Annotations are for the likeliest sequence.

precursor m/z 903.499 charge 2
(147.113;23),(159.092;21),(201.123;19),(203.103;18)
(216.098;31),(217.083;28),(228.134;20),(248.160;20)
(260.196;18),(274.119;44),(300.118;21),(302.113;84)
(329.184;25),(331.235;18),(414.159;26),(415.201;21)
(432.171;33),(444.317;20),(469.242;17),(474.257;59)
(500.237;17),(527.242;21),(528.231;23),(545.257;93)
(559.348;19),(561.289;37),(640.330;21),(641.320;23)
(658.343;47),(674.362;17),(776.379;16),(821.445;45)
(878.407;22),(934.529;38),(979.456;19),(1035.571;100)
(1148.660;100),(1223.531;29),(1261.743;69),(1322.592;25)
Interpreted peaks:
y1: 147.11
y2: 260.20
y3: 331.24
y4: 444.32
y5: 559.35
y7: 821.45
y8: 934.53
y9: 1035.57
y10: 1148.66
y11: 1261.74
b2: 217.08
b4: 432.17
b5: 545.26
b6: 658.34
b3-H2O: 300.12
b4-H2O: 414.16
b5-H2O: 527.24
b5-NH3: 528.23
b6-H2O: 640.33
b6-NH3: 641.32
int(TT): 203.10
int(TN): 216.10
int(NL): 228.13
int(TNL): 329.18
Candidate peptides:
#1 DTTNLLITLFDDLAIK, almost certain
PTMs: none; Matched intensity: 65%; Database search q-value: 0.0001; Taxon: Psylliodes chrysocephalus

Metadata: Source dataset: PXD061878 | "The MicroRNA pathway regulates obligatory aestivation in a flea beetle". Sample organism: Psylliodes chrysocephalus. Recorded for this sample: material: whole body, adult females (pool of 4). The digestion used trypsin. The peptide ions were fragmented by HCD; the mass spectrometer was Q Exactive.